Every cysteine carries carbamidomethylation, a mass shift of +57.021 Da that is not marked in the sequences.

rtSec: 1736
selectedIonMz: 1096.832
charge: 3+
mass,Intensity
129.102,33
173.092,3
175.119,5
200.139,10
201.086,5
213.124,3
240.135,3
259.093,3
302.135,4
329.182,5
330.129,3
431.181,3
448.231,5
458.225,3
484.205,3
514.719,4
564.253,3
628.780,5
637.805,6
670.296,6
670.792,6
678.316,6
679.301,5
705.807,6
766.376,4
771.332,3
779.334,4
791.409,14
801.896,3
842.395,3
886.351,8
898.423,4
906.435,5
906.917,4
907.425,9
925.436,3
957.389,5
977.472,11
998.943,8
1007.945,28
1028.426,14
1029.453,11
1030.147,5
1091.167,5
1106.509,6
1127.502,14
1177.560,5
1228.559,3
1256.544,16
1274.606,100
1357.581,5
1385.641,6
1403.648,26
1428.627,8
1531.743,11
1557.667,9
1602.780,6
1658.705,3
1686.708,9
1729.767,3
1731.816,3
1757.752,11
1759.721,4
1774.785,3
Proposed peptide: SDEPARDDAAVETAEEAKEPAEADITELCR
Posterior probability: 0.99
Runners-up: none in contention
Explained intensity: 83% | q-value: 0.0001 | Source protein: Biogenesis of lysosome-related organelles complex 1 subunit 2 (BLOC1S2, Q6QNY1) | Position in protein: 13-42 | Protein's organism: Homo sapiens | Stretches of unproven order: S1-D7, T26-E27, L28-C29
Assigned peaks: 1274.606: y11, 1007.945: b19++, 1403.648: y12, 1256.544: b12, 1127.502: b11, 791.409: y6, 1028.426: b10, 977.472: y8, 1757.752: b17, 1531.743: y13, 200.139: internal-AK, 1686.708: b16, 1557.667: b15, 998.943: b19-H2O++, 1428.627: b14, 886.351: b8, 1602.780: y14, 1106.509: y9, 678.316: y5, 705.807: b14-H2O++, 670.792: b13-NH3++, 670.296: b13-H2O++, 1385.641: y12-H2O, 637.805: y11++, 1177.560: y10, 201.086: internal-AE, 1357.581: b13, 906.435: y7, 679.301: b13++, 1091.167: prec-NH3+++, 175.119: y1, 957.389: b9, 448.231: y3, 628.780: b12++, 329.182: internal-EAK, 514.719: b10++, 766.376: y13++, 779.334: b15++, 302.135: internal-ETA, 484.205: internal-PAEAD, 564.253: b11++, 330.129: internal-AEE, 259.093: internal-EE, 1731.816: y15, 771.332: b7, 458.225: internal-EEAK, 173.092: internal-TA, 431.181: internal-ETAE, 801.896: y14++, 1658.705: a16

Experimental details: Taxonomy: Homo sapiens. Sample conditions: strain: U2OS; material: cells; genotype: TMEM55B wild type-GFP expression (adenovirus); extract: GFP pull-down, gel band, chymotrypsin digest. MS instrument: Orbitrap Fusion Lumos | fragmentation: HCD.